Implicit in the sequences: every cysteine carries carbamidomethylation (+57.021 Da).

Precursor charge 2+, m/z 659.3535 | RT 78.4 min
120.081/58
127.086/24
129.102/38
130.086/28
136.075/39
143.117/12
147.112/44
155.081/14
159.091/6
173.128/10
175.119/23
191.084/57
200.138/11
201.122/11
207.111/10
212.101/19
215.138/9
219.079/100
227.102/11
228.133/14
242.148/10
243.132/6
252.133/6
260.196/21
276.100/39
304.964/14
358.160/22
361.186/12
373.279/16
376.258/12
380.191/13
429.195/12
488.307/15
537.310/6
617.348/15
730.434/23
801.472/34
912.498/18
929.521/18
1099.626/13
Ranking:
1) M(+15.99)AGLQALEDIIK, 0.99
PTMs: oxidation on M1 | Chemical formula: C57H100N14O19S | Calculated monoisotopic mass: 1316.7010 Da | Mass error: -6.5 ppm | Explained intensity: 66% | Bonds covered: 10 of 11 | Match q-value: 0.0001 | Neutral mass: 1316.692 Da | Order not shown by the fragments: M1-A2
Labelled peaks:
- 147.112: y1
- 260.196: y2
- 373.279: y3
- 488.307: y4
- 617.348: y5
- 730.434: y6
- 801.472: y7
- 929.521: y8
- 1099.626: y10
- 219.079: b2
- 276.100: b3
- 129.102: y1-H2O
- 130.086: y1-NH3
- 912.498: y8-NH3
- 155.081: b2-CH4SO
- 212.101: b3-CH4SO
- 191.084: a2
- 215.138: int LE-CO
- 242.148: int LQ
- 243.132: int LE
- 358.160: int LED
- 429.195: int ALED

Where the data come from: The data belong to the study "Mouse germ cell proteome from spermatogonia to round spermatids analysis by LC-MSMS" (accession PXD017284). The specimen is from Mus musculus. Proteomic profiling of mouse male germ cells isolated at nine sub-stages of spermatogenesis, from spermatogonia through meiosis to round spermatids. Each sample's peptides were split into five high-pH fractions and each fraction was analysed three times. Sample conditions: material: male germ cells; fraction: fraction 3. Digestion protease: trypsin. Fragmentation: HCD; instrument: Q Exactive HF.